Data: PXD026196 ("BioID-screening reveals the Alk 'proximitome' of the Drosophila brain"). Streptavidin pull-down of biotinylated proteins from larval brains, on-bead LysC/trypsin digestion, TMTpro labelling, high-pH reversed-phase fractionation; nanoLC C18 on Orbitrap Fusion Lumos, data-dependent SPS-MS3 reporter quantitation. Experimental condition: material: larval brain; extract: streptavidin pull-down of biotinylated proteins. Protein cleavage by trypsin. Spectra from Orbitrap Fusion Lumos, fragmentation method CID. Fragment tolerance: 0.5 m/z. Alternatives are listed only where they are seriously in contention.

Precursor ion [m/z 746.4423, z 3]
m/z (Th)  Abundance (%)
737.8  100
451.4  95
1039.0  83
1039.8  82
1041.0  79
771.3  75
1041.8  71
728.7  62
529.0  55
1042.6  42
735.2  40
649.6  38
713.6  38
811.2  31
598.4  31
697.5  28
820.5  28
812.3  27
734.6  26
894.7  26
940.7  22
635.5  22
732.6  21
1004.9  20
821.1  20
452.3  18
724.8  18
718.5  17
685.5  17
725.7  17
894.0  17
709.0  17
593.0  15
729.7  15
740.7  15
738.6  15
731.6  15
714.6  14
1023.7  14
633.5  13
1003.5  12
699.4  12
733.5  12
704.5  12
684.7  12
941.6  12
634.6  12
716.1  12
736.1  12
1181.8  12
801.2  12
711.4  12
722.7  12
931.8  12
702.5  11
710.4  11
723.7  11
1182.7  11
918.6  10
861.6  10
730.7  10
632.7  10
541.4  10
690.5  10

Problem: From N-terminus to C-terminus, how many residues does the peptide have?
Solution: It has 11 residues.

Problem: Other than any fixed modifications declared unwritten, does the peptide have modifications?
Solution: Yes, the peptide bears a TMTpro tag on the N-terminus, a TMTpro tag on K3 and a TMTpro tag on K11.

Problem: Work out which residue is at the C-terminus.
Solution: The residue is lysine (K).

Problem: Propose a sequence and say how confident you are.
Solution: [TMTpro]-GFK[TMTpro]DQIQDVFK[TMTpro]
Match confidence: 99%

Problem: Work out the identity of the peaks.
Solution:
* 451.4 = y1+
* 598.4 = y2+
* 697.5 = y3+
* 940.7 = y5+
* 1181.8 = y7+
* 529.0 = b4++
* 593.0 = b5++
* 649.6 = b6++
* 713.6 = b7++
* 771.3 = b8++
* 820.5 = b9++
* 894.0 = b10++
* 704.5 = b7-H2O++
* 740.7 = p-H2O+++
* 452.3 = y1+ isotope
* 1182.7 = y7+ isotope

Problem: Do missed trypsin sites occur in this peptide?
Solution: Cleavage did not occur after K3; the total is 1.

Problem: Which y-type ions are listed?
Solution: y1, y2, y3, y5 and y7.

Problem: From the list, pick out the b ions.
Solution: b4, b5, b6, b7, b8, b9 and b10.

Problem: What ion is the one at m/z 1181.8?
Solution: What appears at m/z 1181.8 is y7+, namely the last 7 residues (QIQDVFK), charge 1+.